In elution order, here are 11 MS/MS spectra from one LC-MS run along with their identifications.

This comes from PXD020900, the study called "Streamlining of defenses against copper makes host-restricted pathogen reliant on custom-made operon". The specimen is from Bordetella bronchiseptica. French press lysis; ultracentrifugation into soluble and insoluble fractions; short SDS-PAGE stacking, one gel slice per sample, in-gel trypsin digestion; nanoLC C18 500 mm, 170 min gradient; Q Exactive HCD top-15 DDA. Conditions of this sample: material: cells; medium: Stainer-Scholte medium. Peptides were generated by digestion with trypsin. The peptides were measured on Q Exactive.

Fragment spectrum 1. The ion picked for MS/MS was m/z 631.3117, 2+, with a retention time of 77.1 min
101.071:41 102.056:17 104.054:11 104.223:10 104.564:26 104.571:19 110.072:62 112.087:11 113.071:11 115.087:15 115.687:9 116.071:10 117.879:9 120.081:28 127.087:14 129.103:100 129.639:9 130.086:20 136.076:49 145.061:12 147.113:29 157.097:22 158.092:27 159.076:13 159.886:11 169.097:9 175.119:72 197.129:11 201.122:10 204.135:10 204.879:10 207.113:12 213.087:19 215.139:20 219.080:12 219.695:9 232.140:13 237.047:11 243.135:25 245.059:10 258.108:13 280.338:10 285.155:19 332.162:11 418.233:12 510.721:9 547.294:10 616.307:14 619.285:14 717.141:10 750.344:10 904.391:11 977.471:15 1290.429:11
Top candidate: GVQLNMSYHGR
P(correct): 98%
Chemical formula: C53H84N18O16S
Taxon: Bordetella bronchiseptica
Identified fragments: 175.12 y1, 232.14 y2, 619.29 y5, 750.34 y6, 977.47 y8, 157.10 b2, 285.16 b3, 158.09 y1-17, 129.10 a2, 219.08 internal MS, 101.07 immonium Q, 104.05 immonium M, 110.07 immonium H, 112.09 immonium R-17, 136.08 immonium Y

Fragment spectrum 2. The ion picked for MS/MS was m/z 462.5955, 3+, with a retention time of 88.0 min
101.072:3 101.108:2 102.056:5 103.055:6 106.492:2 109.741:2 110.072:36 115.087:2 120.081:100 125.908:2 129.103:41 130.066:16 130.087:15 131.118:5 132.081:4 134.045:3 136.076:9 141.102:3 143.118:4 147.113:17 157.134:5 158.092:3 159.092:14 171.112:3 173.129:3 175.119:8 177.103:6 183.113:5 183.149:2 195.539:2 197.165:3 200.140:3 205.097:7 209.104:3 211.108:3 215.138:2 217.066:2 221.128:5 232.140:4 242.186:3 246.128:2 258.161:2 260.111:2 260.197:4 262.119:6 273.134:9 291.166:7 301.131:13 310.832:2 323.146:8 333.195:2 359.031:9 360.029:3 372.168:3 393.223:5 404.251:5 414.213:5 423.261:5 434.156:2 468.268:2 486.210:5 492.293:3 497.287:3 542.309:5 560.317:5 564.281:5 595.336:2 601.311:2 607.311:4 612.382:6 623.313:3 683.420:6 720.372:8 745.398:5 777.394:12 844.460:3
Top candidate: KLNWVNAHYIK
P(correct): 99%
Chemical formula: C66H100N18O15
Taxon: Bordetella bronchiseptica
Identified fragments: 147.11 y1, 260.20 y2, 423.26 y3, 560.32 y4, 745.40 y6, 844.46 y7, 242.19 b2, 542.31 b4, 129.10 y1-18, 130.09 y1-17, 564.28 y9-17^2, 101.11 a1, 323.15 internal NAH, 372.17 internal AHY, 414.21 internal LNW, 486.21 internal NAHY, 110.07 immonium H, 136.08 immonium Y, 159.09 immonium W

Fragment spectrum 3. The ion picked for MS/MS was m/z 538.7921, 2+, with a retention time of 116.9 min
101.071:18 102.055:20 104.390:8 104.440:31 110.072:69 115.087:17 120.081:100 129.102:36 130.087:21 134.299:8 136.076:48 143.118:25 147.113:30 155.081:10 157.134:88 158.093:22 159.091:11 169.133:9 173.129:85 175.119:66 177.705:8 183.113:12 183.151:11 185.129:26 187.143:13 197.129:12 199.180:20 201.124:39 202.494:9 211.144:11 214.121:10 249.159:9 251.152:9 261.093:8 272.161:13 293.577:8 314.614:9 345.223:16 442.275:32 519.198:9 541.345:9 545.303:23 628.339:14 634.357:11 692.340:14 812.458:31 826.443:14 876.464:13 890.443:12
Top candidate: SIALM[+15.9949]AEGLR
P(correct): 99%
Chemical formula: C45H81N13O15S
Taxon: Bordetella bronchiseptica
Identified fragments: 175.12 y1, 345.22 y3, 545.30 y5, 692.34 y6, 876.46 y8, 201.12 b2, 272.16 b3, 158.09 y1-17, 628.34 y6-64, 812.46 y8-64, 183.11 b2-18, 173.13 a2, 102.06 immonium E

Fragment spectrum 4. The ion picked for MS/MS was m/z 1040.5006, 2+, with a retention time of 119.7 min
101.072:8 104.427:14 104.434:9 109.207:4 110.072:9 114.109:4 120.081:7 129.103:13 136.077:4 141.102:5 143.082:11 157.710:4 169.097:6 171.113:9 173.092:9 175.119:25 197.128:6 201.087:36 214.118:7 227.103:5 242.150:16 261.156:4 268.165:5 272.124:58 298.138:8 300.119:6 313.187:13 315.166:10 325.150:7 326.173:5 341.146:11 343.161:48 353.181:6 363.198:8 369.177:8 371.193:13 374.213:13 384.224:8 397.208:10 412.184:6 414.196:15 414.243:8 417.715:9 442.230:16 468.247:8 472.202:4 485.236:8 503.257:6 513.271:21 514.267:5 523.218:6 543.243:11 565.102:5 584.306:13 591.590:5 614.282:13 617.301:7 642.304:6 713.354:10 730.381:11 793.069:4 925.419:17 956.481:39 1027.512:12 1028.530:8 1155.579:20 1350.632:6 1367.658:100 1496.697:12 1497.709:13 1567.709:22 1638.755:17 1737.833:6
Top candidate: AEAAVAAEPDQAPELNEAQR
P(correct): 99%
Chemical formula: C86H138N26O34
Taxon: Bordetella bronchiseptica
Identified fragments: 175.12 y1, 374.21 y3, 503.26 y4, 617.30 y5, 730.38 y6, 956.48 y8, 1027.51 y9, 1155.58 y10, 1367.66 y12, 1496.70 y13, 1567.71 y14, 1638.76 y15, 1737.83 y16, 201.09 b2, 272.12 b3, 343.16 b4, 442.23 b5, 513.27 b6, 584.31 b7, 713.35 b8, 925.42 b10, 1350.63 b14, 325.15 b4-18, 173.09 a2, 315.17 a4, 141.10 internal AP-28, 143.08 internal AA, 169.10 internal AP, 171.11 internal AV, 227.10 internal EP, 242.15 internal AAV, 298.14 internal AEP, 313.19 internal AAVA, 341.15 internal PDQ, 369.18 internal AAEP, 371.19 internal EAAV, 412.18 internal PDQA, 101.07 immonium Q, 1497.71 y13 13C

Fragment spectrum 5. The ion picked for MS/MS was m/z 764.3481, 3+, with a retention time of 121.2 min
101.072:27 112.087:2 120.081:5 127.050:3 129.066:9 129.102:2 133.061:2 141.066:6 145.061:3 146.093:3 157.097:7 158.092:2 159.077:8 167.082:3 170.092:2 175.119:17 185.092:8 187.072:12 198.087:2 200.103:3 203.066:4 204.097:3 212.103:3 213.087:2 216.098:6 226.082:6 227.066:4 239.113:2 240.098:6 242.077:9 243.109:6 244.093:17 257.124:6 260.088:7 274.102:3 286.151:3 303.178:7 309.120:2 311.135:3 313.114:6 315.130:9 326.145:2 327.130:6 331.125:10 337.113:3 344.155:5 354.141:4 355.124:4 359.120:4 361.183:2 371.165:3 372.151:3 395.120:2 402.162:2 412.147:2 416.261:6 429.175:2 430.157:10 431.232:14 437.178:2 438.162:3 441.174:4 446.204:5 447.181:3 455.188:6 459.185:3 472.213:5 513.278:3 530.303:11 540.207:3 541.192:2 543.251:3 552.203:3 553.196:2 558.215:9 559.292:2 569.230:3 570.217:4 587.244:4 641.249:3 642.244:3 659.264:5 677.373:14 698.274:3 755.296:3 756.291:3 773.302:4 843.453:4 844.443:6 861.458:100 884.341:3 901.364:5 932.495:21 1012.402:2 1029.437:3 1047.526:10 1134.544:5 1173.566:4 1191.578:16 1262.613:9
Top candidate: ADQDQTNQQAGSDAPSFNLQR
P(correct): 99%
Chemical formula: C92H143N31O38
Taxon: Bordetella bronchiseptica
Identified fragments: 175.12 y1, 303.18 y2, 416.26 y3, 530.30 y4, 677.37 y5, 861.46 y7, 431.23 y7^2, 932.50 y8, 1047.53 y9, 1134.54 y10, 1191.58 y11, 1262.61 y12, 187.07 b2, 315.13 b3, 430.16 b4, 558.22 b5, 659.26 b6, 773.30 b7, 901.36 b8, 158.09 y1-17, 286.15 y2-17, 513.28 y4-17, 843.45 y7-18, 1173.57 y11-18, 412.15 b4-18, 540.21 b5-18, 541.19 b5-17, 641.25 b6-18, 755.30 b7-18, 884.34 b8-17, 1012.40 b9-17, 159.08 a2, 402.16 a4, 127.05 internal GS-18, 129.07 internal AG, 145.06 internal GS, 157.10 internal PS-28, 167.08 internal PS-18, 185.09 internal PS, 198.09 internal TN-18, 200.10 internal QA, 203.07 internal SD, 216.10 internal TN, 242.08 internal GSD-18, 243.11 internal NQ, 244.09 internal DQ, 257.12 internal QQ, 260.09 internal GSD, 274.10 internal SDA, 326.15 internal QTN-18, 331.13 internal AGSD, 344.16 internal QTN, 359.12 internal DQD, 371.17 internal NQQ, 372.15 internal QDQ, 446.20 internal PSFN, 459.19 internal DQTN, 472.21 internal QTNQ, 559.29 internal PSFNL, 101.07 immonium Q, 112.09 immonium R-17, 120.08 immonium F

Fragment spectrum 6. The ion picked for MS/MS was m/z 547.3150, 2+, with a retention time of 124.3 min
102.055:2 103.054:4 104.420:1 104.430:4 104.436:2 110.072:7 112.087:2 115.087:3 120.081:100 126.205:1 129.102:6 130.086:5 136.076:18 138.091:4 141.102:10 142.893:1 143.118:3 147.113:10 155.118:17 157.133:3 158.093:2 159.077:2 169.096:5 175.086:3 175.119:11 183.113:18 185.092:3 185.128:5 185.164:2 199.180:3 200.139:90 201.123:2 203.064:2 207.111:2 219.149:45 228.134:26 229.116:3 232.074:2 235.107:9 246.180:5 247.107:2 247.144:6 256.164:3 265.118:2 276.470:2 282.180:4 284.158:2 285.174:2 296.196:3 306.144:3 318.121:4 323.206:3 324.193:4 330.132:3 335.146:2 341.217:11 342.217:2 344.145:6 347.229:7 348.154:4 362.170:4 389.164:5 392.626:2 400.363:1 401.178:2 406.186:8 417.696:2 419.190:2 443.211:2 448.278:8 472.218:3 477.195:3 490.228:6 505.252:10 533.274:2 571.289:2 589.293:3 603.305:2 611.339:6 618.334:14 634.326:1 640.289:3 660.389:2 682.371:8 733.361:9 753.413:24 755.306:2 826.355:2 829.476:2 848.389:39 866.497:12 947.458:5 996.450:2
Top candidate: NLIAAYTTVK
P(correct): 99%
Chemical formula: C50H84N12O15
Taxon: Bordetella bronchiseptica
Identified fragments: 147.11 y1, 246.18 y2, 347.23 y3, 448.28 y4, 611.34 y5, 682.37 y6, 753.41 y7, 866.50 y8, 228.13 b2, 341.22 b3, 129.10 y1-18, 130.09 y1-17, 323.21 b3-18, 324.19 b3-17, 200.14 a2, 256.16 internal IAA, 306.14 internal AAY, 136.08 immonium Y
Looks chimeric with: FVDDLVAC[+57.0215]R, 2+, precursor 547.77. Ions: 175.12 y1, 247.14 b2, 335.15 y2, 362.17 b3, 406.19 y3, 477.20 b4, 505.25 y4, 618.33 y5, 733.36 y6, 848.39 y7, 947.46 y8

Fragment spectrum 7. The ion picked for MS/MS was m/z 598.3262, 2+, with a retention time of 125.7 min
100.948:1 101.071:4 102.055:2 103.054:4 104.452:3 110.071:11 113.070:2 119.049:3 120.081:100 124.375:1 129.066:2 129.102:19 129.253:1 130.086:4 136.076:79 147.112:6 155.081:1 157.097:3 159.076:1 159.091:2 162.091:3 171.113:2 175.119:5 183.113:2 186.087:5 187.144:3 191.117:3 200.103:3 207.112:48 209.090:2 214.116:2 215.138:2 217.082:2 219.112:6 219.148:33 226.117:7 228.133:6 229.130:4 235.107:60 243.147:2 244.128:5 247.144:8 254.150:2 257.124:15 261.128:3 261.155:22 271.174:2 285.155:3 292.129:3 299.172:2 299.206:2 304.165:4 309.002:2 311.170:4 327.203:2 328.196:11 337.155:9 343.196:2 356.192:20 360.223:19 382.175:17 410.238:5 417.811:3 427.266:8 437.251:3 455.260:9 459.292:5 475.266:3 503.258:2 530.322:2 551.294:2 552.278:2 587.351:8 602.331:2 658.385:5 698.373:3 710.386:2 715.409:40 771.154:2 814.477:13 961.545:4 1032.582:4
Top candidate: YAFVGAGAVVNK
P(correct): 99%
Chemical formula: C56H86N14O15
Taxon: Bordetella bronchiseptica
Identified fragments: 147.11 y1, 261.16 y2, 360.22 y3, 459.29 y4, 587.35 y6, 658.39 y7, 715.41 y8, 814.48 y9, 961.55 y10, 1032.58 y11, 235.11 b2, 382.18 b3, 129.10 y1-18, 130.09 y1-17, 243.15 y2-18, 244.13 y2-17, 343.20 y3-17, 207.11 a2, 101.07 internal GA-28, 129.07 internal GA, 157.10 internal VG, 171.11 internal AV, 186.09 internal GAG, 191.12 internal AF-28, 200.10 internal AGA, 214.12 internal VN, 219.11 internal AF, 219.15 internal FV-28, 228.13 internal VGA, 247.14 internal FV, 257.12 internal GAGA, 285.16 internal VGAG, 299.17 internal AGAV, 304.17 internal FVG, 327.20 internal GAVV, 120.08 immonium F, 136.08 immonium Y

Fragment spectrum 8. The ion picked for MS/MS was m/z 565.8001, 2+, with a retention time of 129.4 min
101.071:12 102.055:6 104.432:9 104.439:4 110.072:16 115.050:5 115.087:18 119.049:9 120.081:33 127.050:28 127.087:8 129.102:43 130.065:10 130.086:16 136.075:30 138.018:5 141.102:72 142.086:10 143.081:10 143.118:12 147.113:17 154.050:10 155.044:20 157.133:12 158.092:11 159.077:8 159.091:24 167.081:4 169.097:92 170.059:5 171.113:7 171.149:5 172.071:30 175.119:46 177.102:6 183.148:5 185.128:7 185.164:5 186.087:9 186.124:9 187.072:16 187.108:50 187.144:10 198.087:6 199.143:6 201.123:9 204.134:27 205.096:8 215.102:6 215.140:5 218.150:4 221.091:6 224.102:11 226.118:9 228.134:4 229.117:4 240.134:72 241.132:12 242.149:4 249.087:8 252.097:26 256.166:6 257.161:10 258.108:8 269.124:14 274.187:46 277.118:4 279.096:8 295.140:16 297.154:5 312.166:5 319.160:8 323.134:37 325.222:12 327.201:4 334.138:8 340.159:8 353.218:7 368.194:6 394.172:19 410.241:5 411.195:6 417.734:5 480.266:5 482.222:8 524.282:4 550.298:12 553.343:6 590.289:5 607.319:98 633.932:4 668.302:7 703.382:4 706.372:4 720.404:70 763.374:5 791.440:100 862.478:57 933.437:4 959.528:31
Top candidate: GNPAALGFEVR
P(correct): 99%
Chemical formula: C50H79N15O15
Taxon: Bordetella bronchiseptica
Identified fragments: 175.12 y1, 274.19 y2, 550.30 y4, 607.32 y5, 720.40 y6, 791.44 y7, 862.48 y8, 959.53 y9, 480.27 y9^2, 172.07 b2, 269.12 b3, 340.16 b4, 411.20 b5, 524.28 b6, 158.09 y1-17, 257.16 y2-17, 590.29 y5-17, 703.38 y6-17, 155.04 b2-17, 252.10 b3-17, 323.13 b4-17, 394.17 b5-17, 241.13 a3, 312.17 a4, 115.09 internal AA-28, 141.10 internal PA-28, 143.08 internal AA, 143.12 internal LG-28, 157.13 internal AL-28, 169.10 internal PA, 171.11 internal LG, 177.10 internal GF-28, 185.13 internal AL, 201.12 internal EV-28, 205.10 internal GF, 229.12 internal EV, 240.13 internal PAA, 242.15 internal ALG, 256.17 internal AAL, 277.12 internal FE, 334.14 internal GFE, 353.22 internal PAAL, 410.24 internal PAALG, 102.06 immonium E, 120.08 immonium F

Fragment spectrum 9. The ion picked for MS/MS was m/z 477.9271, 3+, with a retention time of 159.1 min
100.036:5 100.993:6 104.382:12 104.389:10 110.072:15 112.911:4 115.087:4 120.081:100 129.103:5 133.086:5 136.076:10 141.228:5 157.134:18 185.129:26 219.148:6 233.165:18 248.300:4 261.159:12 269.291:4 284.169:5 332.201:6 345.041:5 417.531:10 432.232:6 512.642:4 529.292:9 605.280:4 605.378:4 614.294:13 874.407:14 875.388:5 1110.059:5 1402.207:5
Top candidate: FLALLPYTDNHK
P(correct): 90%
Chemical formula: C68H102N16O18
Taxon: Bordetella bronchiseptica
Identified fragments: 284.17 y2, 614.29 y5, 874.41 y7, 261.16 b2, 332.20 b3, 129.10 y1-18, 233.17 a2, 157.13 internal LA-28, 185.13 internal LA, 110.07 immonium H, 120.08 immonium F, 136.08 immonium Y

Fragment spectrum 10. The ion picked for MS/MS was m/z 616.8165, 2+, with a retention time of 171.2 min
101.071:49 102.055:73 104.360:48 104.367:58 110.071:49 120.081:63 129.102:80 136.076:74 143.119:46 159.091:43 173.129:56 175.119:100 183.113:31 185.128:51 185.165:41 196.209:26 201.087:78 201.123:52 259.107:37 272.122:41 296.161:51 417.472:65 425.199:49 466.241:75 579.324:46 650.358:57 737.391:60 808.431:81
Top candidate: [-17.0265]-QLAEASAIYQR
P(correct): 99%
Chemical formula: C54H85N15O18
Taxon: Bordetella bronchiseptica
Identified fragments: 175.12 y1, 466.24 y3, 579.32 y4, 650.36 y5, 737.39 y6, 808.43 y7, 296.16 b3, 425.20 b4, 272.12 internal AEA, 101.07 immonium Q, 102.06 immonium E, 136.08 immonium Y

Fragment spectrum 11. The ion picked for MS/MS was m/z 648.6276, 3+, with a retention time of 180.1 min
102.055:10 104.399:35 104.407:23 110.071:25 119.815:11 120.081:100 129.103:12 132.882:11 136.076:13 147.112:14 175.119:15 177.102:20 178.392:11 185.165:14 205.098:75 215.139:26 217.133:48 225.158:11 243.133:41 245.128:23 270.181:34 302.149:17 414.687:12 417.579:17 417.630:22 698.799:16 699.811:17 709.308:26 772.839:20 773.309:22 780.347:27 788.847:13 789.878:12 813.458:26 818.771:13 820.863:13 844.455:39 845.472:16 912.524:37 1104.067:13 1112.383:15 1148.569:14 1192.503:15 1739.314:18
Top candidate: FGVPFGFGGPHAGFM[+15.9949]SC[+57.0215]R
P(correct): 90%
Chemical formula: C89H122N24O22S2
Taxon: Bordetella bronchiseptica
Identified fragments: 175.12 y1, 773.31 y6, 1192.50 y11, 698.80 y13^2, 820.86 y15^2, 205.10 b2, 709.31 y6-64, 780.35 y7-64, 177.10 a2, 302.15 internal PFG, 110.07 immonium H, 120.08 immonium F